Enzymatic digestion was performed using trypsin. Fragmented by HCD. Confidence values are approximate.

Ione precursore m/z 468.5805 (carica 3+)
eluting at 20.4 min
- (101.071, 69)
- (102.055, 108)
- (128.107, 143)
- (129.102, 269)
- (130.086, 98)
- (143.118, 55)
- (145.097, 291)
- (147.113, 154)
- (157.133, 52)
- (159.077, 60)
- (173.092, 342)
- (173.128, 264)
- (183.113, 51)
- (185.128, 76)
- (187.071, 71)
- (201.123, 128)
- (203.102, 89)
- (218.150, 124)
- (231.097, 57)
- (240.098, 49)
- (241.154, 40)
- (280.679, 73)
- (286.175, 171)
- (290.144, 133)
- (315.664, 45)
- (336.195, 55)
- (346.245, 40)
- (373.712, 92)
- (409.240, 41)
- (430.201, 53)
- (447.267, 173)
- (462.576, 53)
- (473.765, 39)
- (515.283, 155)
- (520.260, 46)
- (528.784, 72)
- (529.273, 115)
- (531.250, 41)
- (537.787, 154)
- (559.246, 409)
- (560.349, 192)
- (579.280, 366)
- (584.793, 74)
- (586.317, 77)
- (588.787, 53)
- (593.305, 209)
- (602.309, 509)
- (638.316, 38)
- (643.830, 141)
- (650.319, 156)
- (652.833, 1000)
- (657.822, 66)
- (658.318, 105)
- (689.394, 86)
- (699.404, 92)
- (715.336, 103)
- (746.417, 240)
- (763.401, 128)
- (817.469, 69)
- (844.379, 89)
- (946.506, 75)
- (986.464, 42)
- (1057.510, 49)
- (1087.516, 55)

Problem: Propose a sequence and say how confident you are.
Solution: VTEQEWREKAK
Match confidence: 99%

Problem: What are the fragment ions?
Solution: Imm-Q at 101.071, Imm-E at 102.055, y1-H2O at 129.102, y1-NH3 at 130.086, y1 at 147.113, a2 at 173.128, b2-H2O at 183.113, b2 at 201.123, y2 at 218.150, y3 at 346.245, y6(2+) at 409.240, precursor-H2O(3+) at 462.576, y8-H2O(2+) at 528.784, y8-NH3(2+) at 529.273, y8(2+) at 537.787, b9-H2O(2+) at 584.793, y9-H2O(2+) at 593.305, y9(2+) at 602.309, y10-H2O(2+) at 643.830, y10(2+) at 652.833, y6 at 817.469, y7 at 946.506

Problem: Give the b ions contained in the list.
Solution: b2.

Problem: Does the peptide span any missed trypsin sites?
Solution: Yes: after R7 and K9 (2 in all).

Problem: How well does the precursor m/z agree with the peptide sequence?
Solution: The calculated m/z equals 468.5808; accordingly, the error equals -0.6 ppm.